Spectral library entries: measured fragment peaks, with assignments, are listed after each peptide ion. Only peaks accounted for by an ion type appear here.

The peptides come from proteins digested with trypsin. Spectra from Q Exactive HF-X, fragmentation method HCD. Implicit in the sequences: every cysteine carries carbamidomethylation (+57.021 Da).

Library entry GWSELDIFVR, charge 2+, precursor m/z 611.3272
978.539 = 999 y8; 216.116 = 643 a2; 244.112 = 597 b2; 649.376 = 427 y5; 762.462 = 400 y6; 534.348 = 338 y4;
175.121 = 265 y1; 891.504 = 239 y7; 120.083 = 229 imm. F; 201.127 = 209 internal LD-CO; 421.263 = 193 y3; 217.085 = 108 internal SE;
159.094 = 103 imm. W; 331.143 = 71 b3; 442.180 = 58 b4-H2O; 960.524 = 51 y8-H2O; 274.191 = 48 y2; 189.089 = 46 internal SE-CO;
229.121 = 42 internal LD; 480.765 = 41 y8-H2O^2
Confidence: firm